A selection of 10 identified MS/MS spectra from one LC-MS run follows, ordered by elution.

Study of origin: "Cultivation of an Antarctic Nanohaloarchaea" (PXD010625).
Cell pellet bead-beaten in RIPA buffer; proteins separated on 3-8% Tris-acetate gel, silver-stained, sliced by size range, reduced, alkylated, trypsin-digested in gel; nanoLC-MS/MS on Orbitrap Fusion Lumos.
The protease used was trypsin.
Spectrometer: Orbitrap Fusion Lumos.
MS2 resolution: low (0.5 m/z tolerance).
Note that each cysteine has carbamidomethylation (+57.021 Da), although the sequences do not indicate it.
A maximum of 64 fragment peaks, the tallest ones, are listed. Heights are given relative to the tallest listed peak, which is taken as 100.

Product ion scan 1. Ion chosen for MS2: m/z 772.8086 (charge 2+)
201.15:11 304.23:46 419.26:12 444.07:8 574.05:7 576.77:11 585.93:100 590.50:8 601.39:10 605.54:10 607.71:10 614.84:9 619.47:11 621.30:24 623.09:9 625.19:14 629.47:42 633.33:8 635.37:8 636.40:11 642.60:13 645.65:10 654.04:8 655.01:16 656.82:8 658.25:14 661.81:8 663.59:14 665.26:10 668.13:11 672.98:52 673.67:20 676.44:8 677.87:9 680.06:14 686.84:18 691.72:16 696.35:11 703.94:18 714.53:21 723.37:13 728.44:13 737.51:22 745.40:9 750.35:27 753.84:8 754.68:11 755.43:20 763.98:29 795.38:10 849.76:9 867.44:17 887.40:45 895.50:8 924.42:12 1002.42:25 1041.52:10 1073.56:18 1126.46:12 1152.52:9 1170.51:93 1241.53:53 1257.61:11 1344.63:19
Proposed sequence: AESSPADHESDDER
Match probability: 99%
Formula: C59H89N19O30
Intensity explained: 59%
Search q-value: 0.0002
Neutral mass: 1543.603 Da
Ion assignments: 201.15 is b2 | 304.23 is y2 | 419.26 is y3 | 585.93 is y10^2+ | 621.30 is y5 | 629.47 is y11^2+ | 658.25 is b7 | 672.98 is y12^2+ | 737.51 is y13^2+ | 750.35 is y6 | 763.98 is precursor-H2O^2+ | 795.38 is b8 | 887.40 is y7 | 924.42 is b9 | 1002.42 is y8 | 1073.56 is y9 | 1126.46 is b11 | 1152.52 is y10-H2O | 1170.51 is y10 | 1241.53 is b12 | 1257.61 is y11 | 1344.63 is y12

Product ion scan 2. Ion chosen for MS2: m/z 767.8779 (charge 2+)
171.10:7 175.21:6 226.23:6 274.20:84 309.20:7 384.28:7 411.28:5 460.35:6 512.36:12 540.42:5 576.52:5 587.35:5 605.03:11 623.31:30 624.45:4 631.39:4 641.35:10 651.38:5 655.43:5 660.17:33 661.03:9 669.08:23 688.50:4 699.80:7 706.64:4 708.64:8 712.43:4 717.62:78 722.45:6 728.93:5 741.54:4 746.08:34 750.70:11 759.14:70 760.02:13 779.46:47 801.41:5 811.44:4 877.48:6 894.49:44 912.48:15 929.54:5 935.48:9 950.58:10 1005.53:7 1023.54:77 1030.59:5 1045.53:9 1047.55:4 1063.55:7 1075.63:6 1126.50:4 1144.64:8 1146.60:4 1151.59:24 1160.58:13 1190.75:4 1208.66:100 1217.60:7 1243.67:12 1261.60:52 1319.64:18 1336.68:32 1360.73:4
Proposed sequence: TPQGKEDGVYADVR
Match probability: 99%
Formula: C65H103N19O24
Intensity explained: 76%
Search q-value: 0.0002
Neutral mass: 1533.741 Da
Ion assignments: 171.10 is a2 | 175.21 is y1 | 274.20 is y2 | 309.20 is b3-H2O | 384.28 is b4 | 460.35 is y4 | 512.36 is b5 | 576.52 is y10^2+ | 605.03 is y11^2+ | 623.31 is y5 or b6-H2O | 641.35 is b6 | 669.08 is y12^2+ | 717.62 is y13^2+ | 722.45 is y6 | 759.14 is precursor-H2O^2+ | 779.46 is y7 | 877.48 is y8-NH3 | 894.49 is y8 | 912.48 is b9 | 1005.53 is y9-H2O | 1023.54 is y9 | 1047.55 is a10 | 1075.63 is b10 | 1146.60 is b11 | 1151.59 is y10 | 1190.75 is y11-H2O | 1208.66 is y11 | 1243.67 is b12-H2O | 1261.60 is b12 | 1319.64 is y12-NH3 | 1336.68 is y12 | 1360.73 is b13

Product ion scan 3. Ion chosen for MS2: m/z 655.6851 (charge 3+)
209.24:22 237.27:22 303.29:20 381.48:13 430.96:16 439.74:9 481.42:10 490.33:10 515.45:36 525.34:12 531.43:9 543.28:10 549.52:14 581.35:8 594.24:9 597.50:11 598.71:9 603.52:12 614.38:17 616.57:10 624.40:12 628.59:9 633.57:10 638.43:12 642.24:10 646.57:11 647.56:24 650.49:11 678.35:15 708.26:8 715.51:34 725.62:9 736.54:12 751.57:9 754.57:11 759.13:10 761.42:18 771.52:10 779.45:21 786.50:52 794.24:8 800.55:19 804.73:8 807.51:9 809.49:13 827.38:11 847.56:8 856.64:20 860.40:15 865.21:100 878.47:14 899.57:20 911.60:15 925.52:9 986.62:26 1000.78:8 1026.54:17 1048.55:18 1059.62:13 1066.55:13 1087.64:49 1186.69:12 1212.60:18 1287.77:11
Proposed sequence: HVPDTQTVTSIATVPDKR
Match probability: 99%
Formula: C84H141N25O29
Intensity explained: 55%
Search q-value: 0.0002
Neutral mass: 1964.033 Da
Ion assignments: 209.24 is a2 | 237.27 is b2 | 303.29 is y2 | 439.74 is b8^2+ | 481.42 is b9-H2O^2+ | 490.33 is b9^2+ | 515.45 is y4 | 581.35 is b11-H2O^2+ | 594.24 is y11^2+ | 614.38 is y5 | 678.35 is b6 | 715.51 is y6 | 759.13 is y14^2+ | 761.42 is b7-H2O | 779.45 is b7 | 786.50 is y7 | 865.21 is y16^2+ | 878.47 is b8 | 899.57 is y8 | 986.62 is y9 | 1048.55 is b10-H2O | 1066.55 is b10 | 1087.64 is y10 | 1186.69 is y11 | 1287.77 is y12

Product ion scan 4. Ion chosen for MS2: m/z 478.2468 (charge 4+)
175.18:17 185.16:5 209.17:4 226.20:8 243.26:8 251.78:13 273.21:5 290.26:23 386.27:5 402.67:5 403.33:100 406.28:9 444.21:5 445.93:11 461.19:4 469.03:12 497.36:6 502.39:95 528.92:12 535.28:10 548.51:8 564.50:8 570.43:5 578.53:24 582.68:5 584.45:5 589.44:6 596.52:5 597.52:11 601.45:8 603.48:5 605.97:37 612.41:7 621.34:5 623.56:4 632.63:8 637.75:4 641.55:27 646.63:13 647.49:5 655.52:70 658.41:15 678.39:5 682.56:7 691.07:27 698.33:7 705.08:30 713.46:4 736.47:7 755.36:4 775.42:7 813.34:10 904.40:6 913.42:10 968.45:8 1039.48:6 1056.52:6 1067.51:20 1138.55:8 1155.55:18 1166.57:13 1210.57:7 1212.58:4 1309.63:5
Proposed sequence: NKYEYDKDVPGVVLDR
Match probability: 99%
Formula: C85H132N22O28
Intensity explained: 63%
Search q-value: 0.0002
Neutral mass: 1908.958 Da
Ion assignments: 175.18 is y1 | 226.20 is b2-NH3 | 243.26 is b2 | 251.78 is y4^2+ | 273.21 is y2-NH3 | 290.26 is y2 | 386.27 is y3-NH3 | 403.33 is y3 | 406.28 is b3 | 502.39 is y4 | 528.92 is b8^2+ | 535.28 is b4 | 578.53 is b9^2+ | 584.45 is y5-NH3 | 601.45 is y5 | 646.63 is b11-H2O^2+ | 655.52 is b11^2+ | 658.41 is y6 | 698.33 is b5 | 705.08 is b12^2+ | 755.36 is y7 | 813.34 is b6 | 913.42 is a7 | 1039.48 is b8-NH3 | 1056.52 is b8 | 1138.55 is b9-NH3 | 1155.55 is b9 | 1212.58 is y11 | 1309.63 is b11

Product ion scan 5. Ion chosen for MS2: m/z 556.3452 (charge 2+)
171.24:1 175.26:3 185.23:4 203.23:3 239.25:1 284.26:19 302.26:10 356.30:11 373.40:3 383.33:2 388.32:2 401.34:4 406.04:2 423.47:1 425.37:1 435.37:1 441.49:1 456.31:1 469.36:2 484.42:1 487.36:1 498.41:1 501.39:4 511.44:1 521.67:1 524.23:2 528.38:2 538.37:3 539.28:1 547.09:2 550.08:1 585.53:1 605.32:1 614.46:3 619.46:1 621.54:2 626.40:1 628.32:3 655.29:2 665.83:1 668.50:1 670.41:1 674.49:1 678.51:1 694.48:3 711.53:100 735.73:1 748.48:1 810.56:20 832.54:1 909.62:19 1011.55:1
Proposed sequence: TTVVPLLVNR
Match probability: 99%
Formula: C50H90N14O14
Intensity explained: 78%
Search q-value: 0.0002
Neutral mass: 1110.676 Da
Ion assignments: 185.23 is b2-H2O | 203.23 is b2 | 284.26 is b3-H2O | 302.26 is b3 | 356.30 is y6^2+ | 373.40 is a4 | 401.34 is b4 | 501.39 is y4 | 614.46 is y5 | 694.48 is y6-NH3 | 711.53 is y6 | 810.56 is y7 | 909.62 is y8

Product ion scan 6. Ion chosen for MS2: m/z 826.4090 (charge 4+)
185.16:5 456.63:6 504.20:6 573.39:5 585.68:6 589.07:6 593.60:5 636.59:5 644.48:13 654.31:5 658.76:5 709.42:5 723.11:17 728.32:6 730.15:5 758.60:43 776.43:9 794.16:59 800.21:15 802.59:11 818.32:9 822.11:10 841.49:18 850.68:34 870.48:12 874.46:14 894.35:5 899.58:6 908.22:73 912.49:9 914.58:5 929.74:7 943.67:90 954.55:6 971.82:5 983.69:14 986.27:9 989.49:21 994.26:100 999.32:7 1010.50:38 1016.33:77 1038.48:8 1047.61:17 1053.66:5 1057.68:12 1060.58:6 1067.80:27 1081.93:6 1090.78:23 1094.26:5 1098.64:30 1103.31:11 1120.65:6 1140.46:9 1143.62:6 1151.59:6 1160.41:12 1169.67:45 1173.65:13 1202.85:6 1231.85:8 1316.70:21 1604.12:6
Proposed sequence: GSLPTREELDAFTADLAAERAVDDDALDAVR
Match probability: 99%
Formula: C139H224N40O53
Intensity explained: 74%
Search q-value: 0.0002
Neutral mass: 3301.607 Da
Ion assignments: 573.39 is y5 | 644.48 is y6 | 709.42 is b13^2+ | 723.11 is y13^2+ | 758.60 is y14^2+ | 794.16 is y15^2+ | 802.59 is b15^2+ | 822.11 is precursor-H2O^4+ | 841.49 is y16-H2O^2+ | 850.68 is y16^2+ | 870.48 is b8 | 874.46 is y8 | 908.22 is y17^2+ | 943.67 is y18^2+ | 983.69 is b9 or y27^3+ | 989.49 is y9 | 994.26 is y19^2+ | 1010.50 is b29^3+ | 1016.33 is y28^3+ | 1053.66 is y29^3+ | 1067.80 is y20^2+ | 1094.26 is y21-H2O^2+ | 1098.64 is b10 | 1103.31 is y21^2+ | 1160.41 is y22^2+ | 1169.67 is b11 | 1316.70 is b12

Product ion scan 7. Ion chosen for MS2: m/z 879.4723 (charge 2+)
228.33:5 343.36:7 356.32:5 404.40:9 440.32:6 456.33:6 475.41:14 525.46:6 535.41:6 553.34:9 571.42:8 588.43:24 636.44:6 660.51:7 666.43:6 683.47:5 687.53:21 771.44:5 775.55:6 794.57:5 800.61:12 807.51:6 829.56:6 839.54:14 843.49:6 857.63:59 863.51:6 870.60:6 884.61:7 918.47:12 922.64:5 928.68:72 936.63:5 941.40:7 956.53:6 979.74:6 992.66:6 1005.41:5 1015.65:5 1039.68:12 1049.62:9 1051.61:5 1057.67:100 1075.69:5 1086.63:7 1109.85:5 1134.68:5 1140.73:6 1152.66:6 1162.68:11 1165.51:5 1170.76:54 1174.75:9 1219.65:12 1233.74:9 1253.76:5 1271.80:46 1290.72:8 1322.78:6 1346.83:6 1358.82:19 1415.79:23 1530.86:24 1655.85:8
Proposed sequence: LNDGSTLEAGLVLAATGR
Match probability: 99%
Formula: C74H128N22O27
Intensity explained: 68%
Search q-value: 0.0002
Neutral mass: 1756.930 Da
Ion assignments: 228.33 is b2 | 343.36 is b3 | 404.40 is y4 | 475.41 is y5 | 571.42 is b6-NH3 or y6-NH3 | 588.43 is y6 or b6 | 636.44 is y13^2+ | 683.47 is b7-H2O | 687.53 is y7 | 800.61 is y8 | 839.54 is y9-H2O | 857.63 is y9 | 870.60 is precursor-H2O^2+ | 884.61 is b9-NH3 | 928.68 is y10 | 1039.68 is y11-H2O | 1057.67 is y11 | 1152.66 is b12-H2O | 1170.76 is y12 | 1253.76 is y13-H2O | 1271.80 is y13 | 1358.82 is y14 | 1415.79 is y15 | 1530.86 is y16

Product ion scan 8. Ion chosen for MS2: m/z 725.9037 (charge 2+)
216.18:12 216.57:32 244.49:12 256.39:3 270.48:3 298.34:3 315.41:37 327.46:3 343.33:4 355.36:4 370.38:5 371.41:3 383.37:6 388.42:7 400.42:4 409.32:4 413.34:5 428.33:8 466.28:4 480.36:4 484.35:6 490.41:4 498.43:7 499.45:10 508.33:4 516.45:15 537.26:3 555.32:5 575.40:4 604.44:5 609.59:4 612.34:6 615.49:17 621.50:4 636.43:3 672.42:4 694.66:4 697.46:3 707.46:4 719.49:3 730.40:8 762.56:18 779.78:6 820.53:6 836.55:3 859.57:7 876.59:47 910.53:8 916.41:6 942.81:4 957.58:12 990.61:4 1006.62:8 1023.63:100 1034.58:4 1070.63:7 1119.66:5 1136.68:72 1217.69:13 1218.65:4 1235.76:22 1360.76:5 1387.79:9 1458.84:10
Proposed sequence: TNVLFNFVQQLK
Match probability: 99%
Formula: C68H107N17O18
Intensity explained: 62%
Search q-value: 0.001
Neutral mass: 1449.793 Da
Ion assignments: 216.18 is b2 | 298.34 is b3-NH3 | 315.41 is b3 | 370.38 is y3-H2O | 388.42 is y3 | 400.42 is a4 | 428.33 is b4 | 498.43 is y4-H2O | 499.45 is y4-NH3 | 516.45 is y4 | 575.40 is b5 | 615.49 is y5 | 672.42 is b6-NH3 | 762.56 is y6 | 836.55 is b7 | 859.57 is y7-NH3 | 876.59 is y7 | 1006.62 is y8-NH3 | 1023.63 is y8 | 1119.66 is y9-NH3 | 1136.68 is y9 | 1235.76 is y10

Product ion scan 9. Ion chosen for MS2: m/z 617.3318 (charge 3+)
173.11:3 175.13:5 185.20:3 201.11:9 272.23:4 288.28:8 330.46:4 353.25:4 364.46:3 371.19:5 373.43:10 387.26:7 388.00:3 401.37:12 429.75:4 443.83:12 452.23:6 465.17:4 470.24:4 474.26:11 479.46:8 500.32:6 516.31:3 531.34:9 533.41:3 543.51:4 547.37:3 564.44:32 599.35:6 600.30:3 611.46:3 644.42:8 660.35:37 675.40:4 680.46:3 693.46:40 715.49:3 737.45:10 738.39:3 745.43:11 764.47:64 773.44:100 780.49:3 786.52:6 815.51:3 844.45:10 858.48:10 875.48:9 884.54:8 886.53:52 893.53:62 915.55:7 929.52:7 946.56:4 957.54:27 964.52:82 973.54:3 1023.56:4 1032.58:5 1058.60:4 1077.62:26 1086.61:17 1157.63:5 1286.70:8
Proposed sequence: TRTDWLLAEAEYLLR
Match probability: 99%
Formula: C84H132N22O25
Intensity explained: 79%
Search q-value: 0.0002
Neutral mass: 1848.974 Da
Ion assignments: 175.13 is y1 | 201.11 is y3^2+ | 288.28 is y2 | 387.26 is b6^2+ | 401.37 is y3 | 443.83 is b7^2+ | 474.26 is b4 | 479.46 is b8^2+ | 547.37 is y4-NH3 | 564.44 is y4 | 660.35 is b5 | 675.40 is y5-H2O | 693.46 is y5 | 737.45 is y12-H2O^2+ | 745.43 is a6 | 764.47 is y6 | 773.44 is b6 | 858.48 is a7 | 886.53 is b7 | 893.53 is y7 | 946.56 is y8-H2O | 957.54 is b8 | 964.52 is y8 | 1077.62 is y9 | 1086.61 is b9 | 1157.63 is b10 | 1286.70 is b11

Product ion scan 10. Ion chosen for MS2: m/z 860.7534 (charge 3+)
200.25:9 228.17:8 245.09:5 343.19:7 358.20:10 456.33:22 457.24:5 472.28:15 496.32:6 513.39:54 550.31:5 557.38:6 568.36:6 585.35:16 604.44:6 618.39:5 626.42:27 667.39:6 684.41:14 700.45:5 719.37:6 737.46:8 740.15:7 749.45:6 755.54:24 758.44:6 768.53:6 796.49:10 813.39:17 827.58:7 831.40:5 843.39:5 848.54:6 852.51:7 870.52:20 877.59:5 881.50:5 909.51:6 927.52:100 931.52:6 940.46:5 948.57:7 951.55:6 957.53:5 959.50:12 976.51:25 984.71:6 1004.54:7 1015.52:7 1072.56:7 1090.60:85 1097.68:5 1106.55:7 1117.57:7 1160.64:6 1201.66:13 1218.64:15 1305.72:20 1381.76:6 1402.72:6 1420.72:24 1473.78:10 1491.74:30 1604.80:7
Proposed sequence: NLDELVEYIADSQYGDELGPALR
Match probability: 99%
Formula: C113H174N28O41
Intensity explained: 78%
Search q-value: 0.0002
Neutral mass: 2579.238 Da
Ion assignments: 200.25 is a2 | 228.17 is b2 | 343.19 is b3 | 456.33 is y4 | 457.24 is y4 isotope | 472.28 is b4 | 496.32 is y5-NH3 | 513.39 is y5 | 557.38 is a5 | 568.36 is b5-NH3 | 585.35 is b5 | 626.42 is y6 | 667.39 is b6-NH3 | 684.41 is b6 | 755.54 is y7 | 796.49 is b7-NH3 | 813.39 is b7 | 827.58 is b14^2+ | 852.51 is y8-H2O | 870.52 is y8 | 909.51 is y9-H2O | 927.52 is y9 | 959.50 is b8-NH3 | 976.51 is b8 | 1090.60 is y10 | 1160.64 is b10 | 1201.66 is y11-NH3 | 1218.64 is y11 | 1305.72 is y12 | 1402.72 is y13-H2O | 1420.72 is y13 | 1473.78 is y14-H2O or b13-NH3 | 1491.74 is y14 | 1604.80 is y15